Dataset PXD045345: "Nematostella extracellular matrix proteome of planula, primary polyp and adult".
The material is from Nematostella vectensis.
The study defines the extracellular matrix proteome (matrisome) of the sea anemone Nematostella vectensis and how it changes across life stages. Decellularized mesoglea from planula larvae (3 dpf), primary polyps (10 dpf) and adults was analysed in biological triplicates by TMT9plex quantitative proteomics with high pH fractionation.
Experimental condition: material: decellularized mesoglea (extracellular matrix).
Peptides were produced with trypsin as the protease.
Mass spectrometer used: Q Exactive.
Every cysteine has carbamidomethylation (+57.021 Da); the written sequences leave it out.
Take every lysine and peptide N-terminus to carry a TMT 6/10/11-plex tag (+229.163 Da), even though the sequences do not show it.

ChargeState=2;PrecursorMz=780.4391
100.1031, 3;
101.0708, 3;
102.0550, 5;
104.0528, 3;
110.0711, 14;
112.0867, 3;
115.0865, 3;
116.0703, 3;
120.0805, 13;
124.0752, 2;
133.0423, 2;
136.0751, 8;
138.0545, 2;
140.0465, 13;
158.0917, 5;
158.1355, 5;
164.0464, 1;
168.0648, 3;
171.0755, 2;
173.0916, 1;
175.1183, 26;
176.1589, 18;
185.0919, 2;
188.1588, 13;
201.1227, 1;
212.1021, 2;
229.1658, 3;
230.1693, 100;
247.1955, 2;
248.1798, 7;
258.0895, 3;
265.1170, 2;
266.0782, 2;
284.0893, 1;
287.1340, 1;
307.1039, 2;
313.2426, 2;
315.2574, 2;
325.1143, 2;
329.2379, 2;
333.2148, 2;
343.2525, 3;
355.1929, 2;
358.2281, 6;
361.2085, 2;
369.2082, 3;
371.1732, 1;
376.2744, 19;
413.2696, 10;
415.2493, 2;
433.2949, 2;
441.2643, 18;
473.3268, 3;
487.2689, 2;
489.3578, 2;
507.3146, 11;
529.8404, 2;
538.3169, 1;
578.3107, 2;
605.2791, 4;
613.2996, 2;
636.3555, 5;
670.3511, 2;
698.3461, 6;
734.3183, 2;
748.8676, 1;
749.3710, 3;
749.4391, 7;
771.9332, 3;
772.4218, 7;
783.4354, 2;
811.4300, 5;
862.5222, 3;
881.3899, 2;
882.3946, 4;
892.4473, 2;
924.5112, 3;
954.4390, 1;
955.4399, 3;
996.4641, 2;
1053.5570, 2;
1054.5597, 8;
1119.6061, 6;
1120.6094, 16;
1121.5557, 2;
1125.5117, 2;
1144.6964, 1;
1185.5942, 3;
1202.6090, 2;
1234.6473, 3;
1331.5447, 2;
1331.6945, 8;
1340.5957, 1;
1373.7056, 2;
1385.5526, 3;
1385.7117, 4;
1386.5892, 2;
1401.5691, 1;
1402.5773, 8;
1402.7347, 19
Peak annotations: 376.27 y1; 507.31 y2; 636.36 y3; 749.44 y4; 862.52 y5; 1119.61 y7; 441.26 b2; 538.32 b3; 698.35 b4; 811.43 b5; 924.51 b6; 1053.56 b7; 413.27 a2; 670.35 a4; 783.44 a5; 102.06 Imm-E; 104.05 Imm-M; 133.04 Imm-C(cam); 230.17 intact tag
Proposed peptide: PNPCILEMK
Confidence in the match: 99%
Theoretical neutral mass: 1558.8617 Da | Precursor mass error: +1.2 ppm | Share of listed intensity explained: 39% | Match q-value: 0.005 | Species: Nematostella vectensis | Measured neutral mass: 1558.864 Da